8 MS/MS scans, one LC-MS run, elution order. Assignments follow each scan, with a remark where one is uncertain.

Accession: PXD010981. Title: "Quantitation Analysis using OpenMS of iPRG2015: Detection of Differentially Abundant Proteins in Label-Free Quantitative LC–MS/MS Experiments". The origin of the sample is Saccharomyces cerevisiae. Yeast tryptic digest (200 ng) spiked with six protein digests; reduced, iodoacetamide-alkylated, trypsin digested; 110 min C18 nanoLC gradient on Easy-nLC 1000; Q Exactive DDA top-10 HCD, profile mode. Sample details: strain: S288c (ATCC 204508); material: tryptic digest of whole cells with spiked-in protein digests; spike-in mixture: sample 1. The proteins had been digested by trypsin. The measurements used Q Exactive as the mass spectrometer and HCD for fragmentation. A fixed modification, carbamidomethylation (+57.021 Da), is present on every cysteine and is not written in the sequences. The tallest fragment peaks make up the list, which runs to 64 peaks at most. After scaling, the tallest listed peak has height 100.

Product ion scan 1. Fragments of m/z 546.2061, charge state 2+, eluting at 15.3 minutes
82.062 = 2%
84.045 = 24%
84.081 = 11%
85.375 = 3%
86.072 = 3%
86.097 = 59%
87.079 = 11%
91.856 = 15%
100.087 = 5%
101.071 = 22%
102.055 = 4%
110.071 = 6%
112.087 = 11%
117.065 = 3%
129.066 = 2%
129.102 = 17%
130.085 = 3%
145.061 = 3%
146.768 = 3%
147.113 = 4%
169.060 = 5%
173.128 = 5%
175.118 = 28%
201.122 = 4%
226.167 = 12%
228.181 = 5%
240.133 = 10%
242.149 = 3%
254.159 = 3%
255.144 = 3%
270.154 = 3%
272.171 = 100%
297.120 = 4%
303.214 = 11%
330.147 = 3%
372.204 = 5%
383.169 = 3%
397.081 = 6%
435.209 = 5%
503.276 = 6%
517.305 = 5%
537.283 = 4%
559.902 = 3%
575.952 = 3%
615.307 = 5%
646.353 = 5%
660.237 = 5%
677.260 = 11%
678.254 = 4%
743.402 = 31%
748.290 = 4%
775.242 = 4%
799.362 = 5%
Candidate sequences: no reliable match
Measured neutral mass: 1090.398 Da

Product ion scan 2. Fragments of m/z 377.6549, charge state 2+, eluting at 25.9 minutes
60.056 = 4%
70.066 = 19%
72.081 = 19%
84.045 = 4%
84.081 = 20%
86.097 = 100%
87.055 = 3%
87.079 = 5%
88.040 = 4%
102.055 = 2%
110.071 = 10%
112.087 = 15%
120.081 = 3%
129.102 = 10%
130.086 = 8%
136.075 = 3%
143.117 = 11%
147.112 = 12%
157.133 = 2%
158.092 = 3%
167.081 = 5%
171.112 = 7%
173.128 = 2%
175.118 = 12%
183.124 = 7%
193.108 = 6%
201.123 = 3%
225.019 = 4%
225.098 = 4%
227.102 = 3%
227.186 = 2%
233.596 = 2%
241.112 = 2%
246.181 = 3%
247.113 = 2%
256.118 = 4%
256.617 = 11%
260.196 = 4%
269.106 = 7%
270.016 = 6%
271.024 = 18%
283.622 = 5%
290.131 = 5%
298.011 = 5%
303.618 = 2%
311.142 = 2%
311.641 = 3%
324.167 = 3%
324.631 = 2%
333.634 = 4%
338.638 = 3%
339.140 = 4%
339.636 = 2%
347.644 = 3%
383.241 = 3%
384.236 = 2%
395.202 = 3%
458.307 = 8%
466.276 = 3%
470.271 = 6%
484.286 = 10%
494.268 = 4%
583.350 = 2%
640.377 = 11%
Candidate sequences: not identified
Measured neutral mass: 753.295 Da

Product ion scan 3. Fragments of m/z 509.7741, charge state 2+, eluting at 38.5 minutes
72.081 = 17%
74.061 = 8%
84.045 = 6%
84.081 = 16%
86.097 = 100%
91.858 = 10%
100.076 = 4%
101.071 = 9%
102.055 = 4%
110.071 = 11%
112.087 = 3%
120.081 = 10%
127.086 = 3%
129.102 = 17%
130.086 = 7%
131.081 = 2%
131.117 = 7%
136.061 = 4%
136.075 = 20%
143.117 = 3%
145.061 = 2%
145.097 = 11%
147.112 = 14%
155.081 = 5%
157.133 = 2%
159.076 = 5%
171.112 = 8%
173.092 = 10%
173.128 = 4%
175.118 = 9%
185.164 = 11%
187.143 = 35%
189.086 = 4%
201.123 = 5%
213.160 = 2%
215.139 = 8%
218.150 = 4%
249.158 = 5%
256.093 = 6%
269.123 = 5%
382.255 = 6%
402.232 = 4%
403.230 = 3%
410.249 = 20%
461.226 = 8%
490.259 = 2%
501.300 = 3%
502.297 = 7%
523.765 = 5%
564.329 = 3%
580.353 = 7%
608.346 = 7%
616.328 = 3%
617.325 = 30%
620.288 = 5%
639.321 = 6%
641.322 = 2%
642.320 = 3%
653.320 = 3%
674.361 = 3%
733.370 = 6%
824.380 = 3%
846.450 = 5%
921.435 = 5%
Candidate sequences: {"TALLQDTEK": 0.75}
Measured neutral mass: 1017.534 Da
What each peak is: {"74.061": "a1", "84.045": "immonium E-H2O", "84.081": "immonium K-NH3", "86.097": "immonium L/I", "101.071": "immonium Q", "102.055": "immonium E", "129.102": "y1-H2O", "130.086": "y1-NH3", "145.097": "a2", "147.112": "y1", "155.081": "b2-H2O", "173.092": "b2", "620.288": "y5", "733.370": "y6", "846.450": "y7"}

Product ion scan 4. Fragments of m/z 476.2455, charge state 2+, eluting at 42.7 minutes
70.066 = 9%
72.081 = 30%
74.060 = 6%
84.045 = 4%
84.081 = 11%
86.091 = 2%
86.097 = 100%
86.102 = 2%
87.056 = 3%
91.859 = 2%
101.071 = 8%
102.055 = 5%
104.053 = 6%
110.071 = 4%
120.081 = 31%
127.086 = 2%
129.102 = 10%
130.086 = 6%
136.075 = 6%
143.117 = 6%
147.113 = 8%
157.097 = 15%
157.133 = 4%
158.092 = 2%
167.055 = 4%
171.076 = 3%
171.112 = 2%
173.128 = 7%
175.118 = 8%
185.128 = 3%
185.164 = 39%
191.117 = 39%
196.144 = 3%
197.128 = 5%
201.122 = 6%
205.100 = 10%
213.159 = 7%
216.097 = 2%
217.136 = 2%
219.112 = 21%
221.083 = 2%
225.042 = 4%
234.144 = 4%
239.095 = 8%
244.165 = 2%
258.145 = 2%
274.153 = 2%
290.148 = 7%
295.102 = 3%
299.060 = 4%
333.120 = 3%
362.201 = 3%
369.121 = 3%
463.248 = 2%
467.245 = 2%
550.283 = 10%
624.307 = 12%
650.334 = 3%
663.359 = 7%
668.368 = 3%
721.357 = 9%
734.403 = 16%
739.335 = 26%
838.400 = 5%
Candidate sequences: {"IVDFTNSR": 0.40}
Measured neutral mass: 950.476 Da
What each peak is: {"72.081": "immonium V", "74.060": "immonium T", "86.097": "immonium L/I", "87.056": "immonium N", "120.081": "immonium F", "158.092": "y1-NH3", "175.118": "y1", "185.164": "a2", "213.159": "b2", "216.097": "int. TN", "467.245": "prec-H2O 2+", "624.307": "y5", "739.335": "y6", "838.400": "y7"}

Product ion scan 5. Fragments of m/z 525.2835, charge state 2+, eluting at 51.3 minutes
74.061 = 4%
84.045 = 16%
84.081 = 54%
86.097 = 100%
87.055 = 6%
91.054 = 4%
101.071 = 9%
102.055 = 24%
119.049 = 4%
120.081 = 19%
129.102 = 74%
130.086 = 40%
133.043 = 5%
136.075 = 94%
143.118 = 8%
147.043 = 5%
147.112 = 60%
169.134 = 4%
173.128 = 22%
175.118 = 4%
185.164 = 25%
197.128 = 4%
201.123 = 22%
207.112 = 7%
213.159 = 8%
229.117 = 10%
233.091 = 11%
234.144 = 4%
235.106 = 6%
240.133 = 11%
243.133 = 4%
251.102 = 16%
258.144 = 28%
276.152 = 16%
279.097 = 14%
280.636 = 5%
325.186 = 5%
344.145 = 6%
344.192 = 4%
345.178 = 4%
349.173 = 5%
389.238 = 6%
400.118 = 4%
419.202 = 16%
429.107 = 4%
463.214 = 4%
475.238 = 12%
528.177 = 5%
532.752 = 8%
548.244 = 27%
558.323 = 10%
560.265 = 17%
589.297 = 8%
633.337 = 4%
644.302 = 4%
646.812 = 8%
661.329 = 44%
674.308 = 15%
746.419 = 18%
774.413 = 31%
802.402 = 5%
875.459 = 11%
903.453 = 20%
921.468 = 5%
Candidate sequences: {"KESGIKMEK": 0.45}
Measured neutral mass: 1048.552 Da
What each peak is: {"84.045": "immonium E-H2O", "84.081": "immonium K-NH3", "86.097": "immonium L/I", "102.055": "immonium E", "129.102": "y1-H2O", "130.086": "y1-NH3", "147.112": "y1", "240.133": "b2-H2O", "258.144": "b2", "276.152": "y2", "344.192": "y6-H2O 2+", "345.178": "b3", "746.419": "a7", "774.413": "b7", "875.459": "a8", "903.453": "b8", "921.468": "y8"}

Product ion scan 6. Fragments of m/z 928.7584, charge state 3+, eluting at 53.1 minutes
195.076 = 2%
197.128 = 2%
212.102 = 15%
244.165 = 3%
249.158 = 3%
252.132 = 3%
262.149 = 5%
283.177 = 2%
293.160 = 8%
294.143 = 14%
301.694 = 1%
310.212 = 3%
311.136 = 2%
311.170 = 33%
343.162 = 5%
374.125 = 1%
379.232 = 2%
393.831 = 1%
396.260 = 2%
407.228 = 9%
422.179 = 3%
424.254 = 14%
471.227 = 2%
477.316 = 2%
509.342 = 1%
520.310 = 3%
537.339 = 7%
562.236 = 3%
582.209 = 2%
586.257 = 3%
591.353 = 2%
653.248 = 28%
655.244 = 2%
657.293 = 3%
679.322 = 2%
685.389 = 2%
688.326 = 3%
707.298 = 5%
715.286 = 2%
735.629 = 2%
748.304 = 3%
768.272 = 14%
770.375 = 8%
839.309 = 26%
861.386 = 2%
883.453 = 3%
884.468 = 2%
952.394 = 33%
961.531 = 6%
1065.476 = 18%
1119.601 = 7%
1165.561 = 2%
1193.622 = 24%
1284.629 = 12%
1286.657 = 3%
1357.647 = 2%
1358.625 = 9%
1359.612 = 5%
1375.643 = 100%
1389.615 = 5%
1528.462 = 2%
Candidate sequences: unidentified
Measured neutral mass: 2783.253 Da

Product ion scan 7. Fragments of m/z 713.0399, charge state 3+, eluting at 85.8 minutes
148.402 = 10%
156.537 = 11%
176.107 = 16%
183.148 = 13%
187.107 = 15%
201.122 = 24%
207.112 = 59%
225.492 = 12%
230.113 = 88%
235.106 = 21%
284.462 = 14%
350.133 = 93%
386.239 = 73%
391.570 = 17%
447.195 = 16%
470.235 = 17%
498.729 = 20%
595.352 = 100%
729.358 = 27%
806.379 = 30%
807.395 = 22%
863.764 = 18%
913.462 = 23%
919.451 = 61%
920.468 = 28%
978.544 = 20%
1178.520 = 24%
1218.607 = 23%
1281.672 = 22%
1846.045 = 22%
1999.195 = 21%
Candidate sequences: no peptide assigned
Measured neutral mass: 2136.098 Da

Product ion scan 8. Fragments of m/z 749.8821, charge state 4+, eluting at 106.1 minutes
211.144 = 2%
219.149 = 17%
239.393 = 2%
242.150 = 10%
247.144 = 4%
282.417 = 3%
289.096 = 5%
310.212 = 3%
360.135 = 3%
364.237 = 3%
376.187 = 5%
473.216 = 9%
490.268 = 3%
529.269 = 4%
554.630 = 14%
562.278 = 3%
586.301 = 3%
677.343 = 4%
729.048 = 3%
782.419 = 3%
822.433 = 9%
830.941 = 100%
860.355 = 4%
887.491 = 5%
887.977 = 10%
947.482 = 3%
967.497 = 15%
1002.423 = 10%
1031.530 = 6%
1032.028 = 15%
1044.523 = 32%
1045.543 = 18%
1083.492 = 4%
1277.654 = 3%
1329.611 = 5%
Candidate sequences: {"FVCVGHNMGVLDFILLHPVANTGTEQK": 0.90}
PTMs: only the fixed ones | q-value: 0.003 | Taxon: Saccharomyces cerevisiae | Measured neutral mass: 2995.499 Da
What each peak is: {"219.149": "a2", "247.144": "b2", "376.187": "int. LDF", "473.216": "b8 2+", "562.278": "y5", "947.482": "y9", "1002.423": "b9", "1044.523": "y10", "1083.492": "b10-H2O", "1277.654": "y12-NH3", "1329.611": "b12"}